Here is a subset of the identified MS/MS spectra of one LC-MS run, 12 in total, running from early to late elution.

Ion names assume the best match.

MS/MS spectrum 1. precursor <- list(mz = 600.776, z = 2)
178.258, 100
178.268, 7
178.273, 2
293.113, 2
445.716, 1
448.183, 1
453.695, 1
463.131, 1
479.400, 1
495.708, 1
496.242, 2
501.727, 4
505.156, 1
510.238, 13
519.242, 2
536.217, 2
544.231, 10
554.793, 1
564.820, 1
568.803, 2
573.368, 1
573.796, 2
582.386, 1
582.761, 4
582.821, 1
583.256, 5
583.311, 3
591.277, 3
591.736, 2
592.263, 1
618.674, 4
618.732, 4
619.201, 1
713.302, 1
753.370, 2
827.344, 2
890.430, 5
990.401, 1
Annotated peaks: 293.113 is y2-18; 445.716 is b7^2; 448.183 is y3; 495.708 is y7^2; 501.727 is b8-17^2; 510.238 is b8^2; 544.231 is y8^2; 592.263 is precursor-17^2; 713.302 is y5; 753.370 is b6; 827.344 is y6; 890.430 is b7; 990.401 is y7
Proposed peptide: LPYNHQHEY
Chance of being right: 99%
Alternatives: none
Mods: none
Theoretical neutral mass: 1199.5360 Da
Bond coverage: 7 of 8
Observed mass: 1199.537 Da

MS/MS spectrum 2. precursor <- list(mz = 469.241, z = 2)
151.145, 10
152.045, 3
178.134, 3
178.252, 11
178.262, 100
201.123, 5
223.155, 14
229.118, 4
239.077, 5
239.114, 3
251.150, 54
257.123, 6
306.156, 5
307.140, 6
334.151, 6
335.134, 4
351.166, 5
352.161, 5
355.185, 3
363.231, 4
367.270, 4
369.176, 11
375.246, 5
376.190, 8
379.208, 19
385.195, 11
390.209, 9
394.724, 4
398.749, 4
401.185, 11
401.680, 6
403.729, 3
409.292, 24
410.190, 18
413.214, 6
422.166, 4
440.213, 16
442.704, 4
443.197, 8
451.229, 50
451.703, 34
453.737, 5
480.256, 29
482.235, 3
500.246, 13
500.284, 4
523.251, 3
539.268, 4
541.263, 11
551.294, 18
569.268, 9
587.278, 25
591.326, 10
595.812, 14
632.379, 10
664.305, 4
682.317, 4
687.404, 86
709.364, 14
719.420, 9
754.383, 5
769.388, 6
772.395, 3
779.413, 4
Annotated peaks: 201.123 is a2; 229.118 is b2; 355.185 is y7^2; 369.176 is b4-18; 379.208 is y3; 440.213 is b5-18; 480.256 is y4; 541.263 is b6-18; 551.294 is y5; 709.364 is y7; 754.383 is b8-18; 772.395 is b8
Proposed peptide: EVSAATGRF
Chance of being right: 99%
Alternatives: none
Mods: none
Theoretical neutral mass: 936.4665 Da
Bond coverage: 5 of 8
Observed mass: 936.467 Da

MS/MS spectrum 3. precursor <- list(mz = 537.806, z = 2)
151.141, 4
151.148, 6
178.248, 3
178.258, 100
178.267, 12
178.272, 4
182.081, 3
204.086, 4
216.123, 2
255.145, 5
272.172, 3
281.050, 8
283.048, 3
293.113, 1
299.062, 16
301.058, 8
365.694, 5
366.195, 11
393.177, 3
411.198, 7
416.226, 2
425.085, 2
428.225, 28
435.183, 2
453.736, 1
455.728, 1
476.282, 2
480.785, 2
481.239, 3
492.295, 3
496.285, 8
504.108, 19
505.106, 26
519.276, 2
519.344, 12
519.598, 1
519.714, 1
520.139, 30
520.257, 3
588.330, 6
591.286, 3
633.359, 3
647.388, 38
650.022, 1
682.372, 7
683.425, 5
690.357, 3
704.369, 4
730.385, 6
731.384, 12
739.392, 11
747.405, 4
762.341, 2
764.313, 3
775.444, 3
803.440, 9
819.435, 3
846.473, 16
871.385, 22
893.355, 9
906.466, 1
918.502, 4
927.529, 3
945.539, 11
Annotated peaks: 255.145 is y2-17; 272.172 is y2; 411.198 is b4-17; 428.225 is b4; 647.388 is y5; 690.357 is b6; 775.444 is a7; 803.440 is b7; 819.435 is y7; 918.502 is y8
Proposed peptide: RVGDVYIPR
Chance of being right: 99%
Alternatives: none
Mods: none
Theoretical neutral mass: 1073.5982 Da
Bond coverage: 5 of 8
Observed mass: 1073.597 Da
Further peaks fit a co-eluting peptide: KVVNPLFEK, charge 2, m/z 537.32; its peaks: 633.359 is y5; 747.405 is y6; 846.473 is y7; 927.529 is b8; 945.539 is y8

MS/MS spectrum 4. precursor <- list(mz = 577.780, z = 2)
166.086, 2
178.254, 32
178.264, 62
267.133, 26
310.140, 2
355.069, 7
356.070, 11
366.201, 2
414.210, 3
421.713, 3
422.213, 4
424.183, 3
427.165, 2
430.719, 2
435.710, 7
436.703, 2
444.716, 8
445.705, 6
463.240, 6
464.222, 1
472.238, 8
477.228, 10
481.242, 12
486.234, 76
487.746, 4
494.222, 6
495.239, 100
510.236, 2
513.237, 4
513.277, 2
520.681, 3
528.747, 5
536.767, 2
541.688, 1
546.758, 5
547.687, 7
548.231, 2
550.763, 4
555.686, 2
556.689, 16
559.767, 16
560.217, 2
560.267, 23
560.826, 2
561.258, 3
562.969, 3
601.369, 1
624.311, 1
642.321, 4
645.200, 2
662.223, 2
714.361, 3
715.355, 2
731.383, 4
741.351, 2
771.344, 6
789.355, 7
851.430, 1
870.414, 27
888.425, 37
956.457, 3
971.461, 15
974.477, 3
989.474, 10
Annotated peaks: 166.086 is y1; 267.133 is y2; 366.201 is y3; 414.210 is b3; 435.710 is b7-18^2; 444.716 is b7^2; 486.234 is b8-18^2; 495.239 is b8^2; 513.237 is y4; 513.277 is b4; 624.311 is b5-18; 642.321 is b5; 741.351 is y6; 771.344 is b6-18; 789.355 is b6; 870.414 is b7-18; 888.425 is b7; 971.461 is b8-18; 989.474 is b8
Proposed peptide: EQRVEM[Oxidation]VTF
Chance of being right: 99%
Alternatives: none
Mods: oxidation on M6
Theoretical neutral mass: 1153.5438 Da
Bond coverage: 6 of 8
Observed mass: 1153.545 Da

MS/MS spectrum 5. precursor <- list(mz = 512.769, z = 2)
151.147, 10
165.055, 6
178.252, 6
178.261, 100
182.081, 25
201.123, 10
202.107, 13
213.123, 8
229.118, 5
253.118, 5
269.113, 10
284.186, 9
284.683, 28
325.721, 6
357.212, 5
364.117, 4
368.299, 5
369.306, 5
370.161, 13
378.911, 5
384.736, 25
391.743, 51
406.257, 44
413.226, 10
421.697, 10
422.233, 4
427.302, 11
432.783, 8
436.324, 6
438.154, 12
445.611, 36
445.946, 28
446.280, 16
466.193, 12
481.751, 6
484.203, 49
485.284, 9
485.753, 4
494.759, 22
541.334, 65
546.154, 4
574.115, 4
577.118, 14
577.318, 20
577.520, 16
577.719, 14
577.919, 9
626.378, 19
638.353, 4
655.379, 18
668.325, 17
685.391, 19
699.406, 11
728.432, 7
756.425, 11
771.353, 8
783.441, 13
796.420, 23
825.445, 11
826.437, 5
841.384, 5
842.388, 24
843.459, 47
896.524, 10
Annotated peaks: 182.081 is y1; 201.123 is a2; 229.118 is b2; 269.113 is y2; 357.212 is b3; 370.161 is y3; 413.226 is b8-18^2; 422.233 is b8^2; 466.193 is y4-18; 484.203 is y4; 541.334 is b5; 638.353 is b6-17; 655.379 is b6; 668.325 is y6; 728.432 is a7; 756.425 is b7; 796.420 is y7; 825.445 is b8-18; 826.437 is b8-17; 843.459 is b8
Proposed peptide: DLKALNTSY
Chance of being right: 99%
Alternatives: none
Mods: none
Theoretical neutral mass: 1023.5237 Da
Bond coverage: 6 of 8
Observed mass: 1023.523 Da

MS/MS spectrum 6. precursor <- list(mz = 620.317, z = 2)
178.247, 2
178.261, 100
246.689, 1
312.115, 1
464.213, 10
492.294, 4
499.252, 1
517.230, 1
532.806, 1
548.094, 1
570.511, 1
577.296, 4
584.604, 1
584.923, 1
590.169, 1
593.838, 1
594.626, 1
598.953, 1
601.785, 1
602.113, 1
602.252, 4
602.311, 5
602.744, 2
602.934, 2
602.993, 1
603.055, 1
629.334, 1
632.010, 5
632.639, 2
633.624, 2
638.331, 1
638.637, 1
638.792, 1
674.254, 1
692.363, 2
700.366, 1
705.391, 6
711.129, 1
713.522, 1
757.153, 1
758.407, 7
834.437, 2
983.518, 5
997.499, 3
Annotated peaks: 464.213 is y4; 499.252 is y8^2; 517.230 is b4-18; 577.296 is y5; 705.391 is y6; 758.407 is b6-18; 834.437 is y7; 983.518 is b8-18; 997.499 is y8
Proposed peptide: ELYEKLPQGY
Chance of being right: 99%
Alternatives: none
Mods: none
Theoretical neutral mass: 1238.6183 Da
Bond coverage: 5 of 9
Observed mass: 1238.619 Da

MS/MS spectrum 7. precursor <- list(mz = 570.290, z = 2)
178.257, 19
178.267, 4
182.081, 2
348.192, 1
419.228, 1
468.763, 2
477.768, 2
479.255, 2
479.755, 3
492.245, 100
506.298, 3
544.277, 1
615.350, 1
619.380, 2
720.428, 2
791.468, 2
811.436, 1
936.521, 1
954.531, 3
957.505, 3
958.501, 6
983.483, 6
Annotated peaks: 182.081 is y1; 479.755 is b9^2; 492.245 is y8^2; 544.277 is y4; 811.436 is b8; 958.501 is b9; 983.483 is y8
Proposed peptide: GVPDNIKSFY
Chance of being right: 90%
Alternatives: none
Mods: none
Theoretical neutral mass: 1138.5659 Da
Bond coverage: 4 of 9
Observed mass: 1138.565 Da

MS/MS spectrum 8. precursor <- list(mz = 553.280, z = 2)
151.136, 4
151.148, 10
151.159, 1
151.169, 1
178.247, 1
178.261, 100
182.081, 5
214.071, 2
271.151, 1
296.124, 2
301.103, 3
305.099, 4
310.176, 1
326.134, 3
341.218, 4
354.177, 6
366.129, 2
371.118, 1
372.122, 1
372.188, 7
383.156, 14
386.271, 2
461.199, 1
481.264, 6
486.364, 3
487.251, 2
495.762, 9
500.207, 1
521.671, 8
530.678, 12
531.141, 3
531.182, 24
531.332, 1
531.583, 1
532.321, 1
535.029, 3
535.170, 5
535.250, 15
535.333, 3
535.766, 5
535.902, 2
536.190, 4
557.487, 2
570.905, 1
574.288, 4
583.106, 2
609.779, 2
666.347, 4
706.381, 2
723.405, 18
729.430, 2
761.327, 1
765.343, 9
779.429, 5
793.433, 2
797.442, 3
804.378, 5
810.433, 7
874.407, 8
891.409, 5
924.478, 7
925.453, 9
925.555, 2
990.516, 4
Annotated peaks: 182.081 is y1; 296.124 is y2; 341.218 is b3; 366.129 is y3-17; 383.156 is y3; 706.381 is b7-17; 723.405 is b7; 765.343 is y7; 810.433 is b8; 924.478 is b9
Proposed peptide: QVIGPDLSNY
Chance of being right: 90%
Alternatives: none
Mods: none
Theoretical neutral mass: 1104.5451 Da
Bond coverage: 4 of 9
Observed mass: 1104.545 Da

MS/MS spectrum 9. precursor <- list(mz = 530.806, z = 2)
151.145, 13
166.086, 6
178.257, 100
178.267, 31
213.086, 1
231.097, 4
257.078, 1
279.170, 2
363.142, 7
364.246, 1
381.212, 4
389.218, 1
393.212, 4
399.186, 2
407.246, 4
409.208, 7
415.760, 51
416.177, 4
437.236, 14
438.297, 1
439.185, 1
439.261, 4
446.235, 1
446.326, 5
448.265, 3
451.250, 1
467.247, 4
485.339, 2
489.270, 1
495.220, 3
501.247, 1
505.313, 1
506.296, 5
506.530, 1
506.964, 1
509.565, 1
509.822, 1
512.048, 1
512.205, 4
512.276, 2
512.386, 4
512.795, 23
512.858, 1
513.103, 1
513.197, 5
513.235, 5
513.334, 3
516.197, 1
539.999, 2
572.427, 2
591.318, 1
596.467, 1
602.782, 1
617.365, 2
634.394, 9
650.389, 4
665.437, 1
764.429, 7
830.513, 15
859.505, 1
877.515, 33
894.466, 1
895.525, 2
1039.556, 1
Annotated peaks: 166.086 is y1; 213.086 is b2-18; 231.097 is b2; 279.170 is y2; 393.212 is y3; 407.246 is y7-17^2; 409.208 is b4-18; 415.760 is y7^2; 439.261 is b8-18^2; 448.265 is b8^2; 489.270 is y4-17; 506.296 is y4; 617.365 is y5-17; 634.394 is y5; 650.389 is b6-18; 665.437 is int(PVKINL); 764.429 is b7-18; 830.513 is y7; 877.515 is b8-18; 895.525 is b8
Proposed peptide: ETPVKINLF
Chance of being right: 99%
Alternatives: none
Mods: none
Theoretical neutral mass: 1059.5964 Da
Bond coverage: 6 of 8
Observed mass: 1059.597 Da

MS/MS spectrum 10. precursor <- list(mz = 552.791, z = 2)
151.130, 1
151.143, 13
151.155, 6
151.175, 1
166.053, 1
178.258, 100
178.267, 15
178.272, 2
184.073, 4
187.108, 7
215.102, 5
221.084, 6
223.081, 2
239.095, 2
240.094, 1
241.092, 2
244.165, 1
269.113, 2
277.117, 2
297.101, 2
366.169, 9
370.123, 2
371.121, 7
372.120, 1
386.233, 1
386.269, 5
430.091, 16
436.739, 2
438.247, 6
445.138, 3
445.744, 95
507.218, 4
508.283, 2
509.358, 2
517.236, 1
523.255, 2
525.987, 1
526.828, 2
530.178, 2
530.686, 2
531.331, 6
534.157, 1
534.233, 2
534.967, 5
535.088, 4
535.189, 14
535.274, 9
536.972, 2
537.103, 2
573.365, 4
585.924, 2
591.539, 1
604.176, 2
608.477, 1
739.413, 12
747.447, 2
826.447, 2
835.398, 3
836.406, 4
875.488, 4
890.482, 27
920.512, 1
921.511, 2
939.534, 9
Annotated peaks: 166.053 is y1; 187.108 is a2; 215.102 is b2; 366.169 is y3; 436.739 is y7-18^2; 445.744 is y7^2; 739.413 is b6; 826.447 is b7; 890.482 is y7; 921.511 is b8-18; 939.534 is b8
Proposed peptide: DVPKWISIM[Oxidation]
Chance of being right: 98%
Alternatives: none
Mods: oxidation on M9
Theoretical neutral mass: 1103.5685 Da
Bond coverage: 4 of 8
Observed mass: 1103.567 Da

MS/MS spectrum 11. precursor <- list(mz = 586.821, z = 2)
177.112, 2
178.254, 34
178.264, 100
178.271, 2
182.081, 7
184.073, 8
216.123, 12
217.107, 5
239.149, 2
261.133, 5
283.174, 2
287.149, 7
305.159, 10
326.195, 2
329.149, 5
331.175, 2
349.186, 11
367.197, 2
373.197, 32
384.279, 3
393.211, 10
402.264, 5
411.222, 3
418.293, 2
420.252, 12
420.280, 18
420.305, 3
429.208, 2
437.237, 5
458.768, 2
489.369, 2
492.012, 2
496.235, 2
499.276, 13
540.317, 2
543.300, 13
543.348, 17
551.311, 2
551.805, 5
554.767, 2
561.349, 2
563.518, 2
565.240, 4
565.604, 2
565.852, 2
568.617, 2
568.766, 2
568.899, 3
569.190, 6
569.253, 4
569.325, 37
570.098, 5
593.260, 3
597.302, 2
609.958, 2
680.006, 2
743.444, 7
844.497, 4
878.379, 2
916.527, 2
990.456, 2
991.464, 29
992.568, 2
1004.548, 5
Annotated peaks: 182.081 is y1; 329.149 is y2; 743.444 is b7; 844.497 is b8; 1004.548 is y8
Proposed peptide: APFSKVLTFY
Chance of being right: 90%
Alternatives: none
Mods: none
Theoretical neutral mass: 1171.6277 Da
Bond coverage: 4 of 9
Observed mass: 1171.627 Da

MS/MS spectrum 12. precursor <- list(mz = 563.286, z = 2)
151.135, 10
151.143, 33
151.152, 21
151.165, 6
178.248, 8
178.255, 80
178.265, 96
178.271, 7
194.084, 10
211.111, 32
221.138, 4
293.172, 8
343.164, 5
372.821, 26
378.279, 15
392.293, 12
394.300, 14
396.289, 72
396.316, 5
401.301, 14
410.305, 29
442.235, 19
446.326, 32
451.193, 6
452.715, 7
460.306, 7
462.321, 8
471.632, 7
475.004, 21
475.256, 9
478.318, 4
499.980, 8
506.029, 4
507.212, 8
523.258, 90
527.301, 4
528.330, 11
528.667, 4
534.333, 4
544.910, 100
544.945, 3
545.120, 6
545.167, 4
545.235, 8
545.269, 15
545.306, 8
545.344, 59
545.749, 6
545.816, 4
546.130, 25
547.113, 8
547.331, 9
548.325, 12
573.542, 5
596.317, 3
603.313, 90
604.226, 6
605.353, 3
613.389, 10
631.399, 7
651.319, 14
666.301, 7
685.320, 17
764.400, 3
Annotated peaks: 475.256 is b4; 523.258 is y4; 603.313 is b6; 651.319 is y6; 764.400 is y7
Proposed peptide: DVFIGAPLFM[Oxidation]
Chance of being right: 90%
Alternatives: none
Mods: oxidation on M10
Theoretical neutral mass: 1124.5576 Da
Bond coverage: 3 of 9
Observed mass: 1124.557 Da

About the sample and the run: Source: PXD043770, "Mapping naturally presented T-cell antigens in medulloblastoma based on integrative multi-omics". Source species: Homo sapiens. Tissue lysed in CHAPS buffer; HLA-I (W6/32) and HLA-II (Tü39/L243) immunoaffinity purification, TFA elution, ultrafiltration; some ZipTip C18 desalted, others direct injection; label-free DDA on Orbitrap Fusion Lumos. Recorded for this sample: material: brain tumor tissue; clinical group: medulloblastoma; extract: HLA class I immunoprecipitation (W6/32). These are peptides measured without any protease digest. How were the spectra acquired? On Orbitrap Fusion Lumos, using CID.